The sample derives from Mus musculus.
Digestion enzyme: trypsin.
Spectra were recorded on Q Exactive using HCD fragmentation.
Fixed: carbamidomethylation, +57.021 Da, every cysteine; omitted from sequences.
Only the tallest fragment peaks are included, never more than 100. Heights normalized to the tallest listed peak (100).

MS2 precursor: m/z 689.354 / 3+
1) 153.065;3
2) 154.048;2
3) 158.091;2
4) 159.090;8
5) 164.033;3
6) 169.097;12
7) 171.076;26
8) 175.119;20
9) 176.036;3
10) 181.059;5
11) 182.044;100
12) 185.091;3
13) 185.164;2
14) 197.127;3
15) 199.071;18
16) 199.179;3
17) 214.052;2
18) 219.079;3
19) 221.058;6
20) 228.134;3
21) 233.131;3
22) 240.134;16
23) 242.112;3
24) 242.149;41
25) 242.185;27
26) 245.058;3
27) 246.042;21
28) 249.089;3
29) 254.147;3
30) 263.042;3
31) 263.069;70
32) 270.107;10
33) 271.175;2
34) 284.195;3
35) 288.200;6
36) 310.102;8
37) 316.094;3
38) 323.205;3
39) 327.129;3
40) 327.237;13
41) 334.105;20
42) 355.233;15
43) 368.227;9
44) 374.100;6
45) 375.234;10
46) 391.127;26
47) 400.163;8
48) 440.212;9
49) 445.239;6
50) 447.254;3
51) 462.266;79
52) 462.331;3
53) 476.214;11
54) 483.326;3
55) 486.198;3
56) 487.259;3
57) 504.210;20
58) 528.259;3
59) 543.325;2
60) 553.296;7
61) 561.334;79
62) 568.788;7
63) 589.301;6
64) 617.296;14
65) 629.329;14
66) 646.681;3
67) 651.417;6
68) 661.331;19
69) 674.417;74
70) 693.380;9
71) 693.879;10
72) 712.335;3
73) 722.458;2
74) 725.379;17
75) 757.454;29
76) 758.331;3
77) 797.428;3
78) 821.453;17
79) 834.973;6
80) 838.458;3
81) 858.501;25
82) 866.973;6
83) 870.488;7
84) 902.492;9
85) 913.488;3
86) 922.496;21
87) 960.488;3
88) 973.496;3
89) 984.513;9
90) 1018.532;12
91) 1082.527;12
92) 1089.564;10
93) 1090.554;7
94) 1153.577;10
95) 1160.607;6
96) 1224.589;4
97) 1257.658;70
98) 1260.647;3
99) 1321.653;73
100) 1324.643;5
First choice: DM[+15.9949]AGLLKPAACTM[+15.9949]LVSSLR 99%
Modified residues: oxidation on M2 and oxidation on M13 | Elemental formula: C86H152N24O28S3 | Monoisotopic mass: 2065.0370 Da | Measured neutral mass: 2065.040 Da | Order taken from the database: D1-M2, P8-A9
Assigned peaks: 158.091 (y1-NH3); 169.097 (int(PA)); 175.119 (y1); 199.071 (b2-CH4SO); 219.079 (int(M[+15.9949]A)); 240.134 (int(PAA)); 242.149 (int(AGL)); 242.185 (int(LK)); 245.058 (b2-H2O); 249.089 (int(TM[+15.9949])); 263.069 (b2); 270.107 (b3-CH4SO); 271.175 (y2-NH3); 284.195 (int(GLL)); 288.200 (y2); 316.094 (b3-H2O); 327.129 (b4-CH4SO); 334.105 (b3); 355.233 (int(AGLL)); 368.227 (int(KPAA)); 375.234 (y3); 391.127 (b4); 400.163 (int(PAAC)); 440.212 (b5-CH4SO); 445.239 (y4-NH3); 462.266 (y4); 476.214 (a5); 486.198 (b5-H2O); 504.210 (b5); 543.325 (y5-H2O); 553.296 (b6-CH4SO); 561.334 (y5); 589.301 (a6); 617.296 (b6); 629.329 (y12-CH4SO++); 661.331 (y12++); 674.417 (y6); 693.380 (y13-CH4SO++); 693.879 (y13-CH4SO++ iso1); 725.379 (y13++); 757.454 (y7-CH4SO); 821.453 (y7); 834.973 (y16-CH4SO++); 838.458 (y15++); 858.501 (y8-CH4SO); 866.973 (y16++); 870.488 (y17-CH4SO++); 902.492 (y17++); 922.496 (y8); 984.513 (b10); 1018.532 (y9-CH4SO); 1082.527 (y9); 1089.564 (y10-CH4SO); 1153.577 (y10); 1160.607 (y11-CH4SO); 1257.658 (y12-CH4SO); 1321.653 (y12)